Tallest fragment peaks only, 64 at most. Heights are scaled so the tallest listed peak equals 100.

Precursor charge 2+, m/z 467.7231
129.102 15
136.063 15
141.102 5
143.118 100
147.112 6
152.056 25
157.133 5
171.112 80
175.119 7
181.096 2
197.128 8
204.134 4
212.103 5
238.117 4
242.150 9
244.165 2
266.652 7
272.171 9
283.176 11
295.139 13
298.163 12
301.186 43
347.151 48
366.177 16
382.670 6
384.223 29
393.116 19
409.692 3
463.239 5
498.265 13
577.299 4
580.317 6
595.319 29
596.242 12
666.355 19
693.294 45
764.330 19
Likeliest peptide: GLAPNT[Phospho]PGK
Match probability: 99%
Theoretical neutral mass: 933.4321 Da
Mass error: -0.5 ppm
Matched intensity: 80%
Source protein: Protein regulator of cytokinesis 1 (PRC1, O43663)
Location: 476-484
Species: Homo sapiens
Peak identities: y1-H2O 129.102, a2 143.118, y1 147.112, b2 171.112, y2 204.134, int(PN) 212.103, b3 242.150, y3-H2O 283.176, y6-H3PO4²⁺ 298.163, y3 301.186, y6²⁺ 347.151, y7²⁺ 382.670, y4-H3PO4 384.223, int(PNT[Phospho]) 393.116, y5-H3PO4 498.265, y6-H3PO4 595.319, y5 596.242, y7-H3PO4 666.355, y6 693.294, y7 764.330

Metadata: The sample was prepared from Homo sapiens. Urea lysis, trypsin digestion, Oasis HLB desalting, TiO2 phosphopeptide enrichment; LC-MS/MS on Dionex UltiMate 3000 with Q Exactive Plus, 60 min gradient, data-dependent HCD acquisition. The enzyme used for digestion was trypsin. Data acquired on Q Exactive Plus.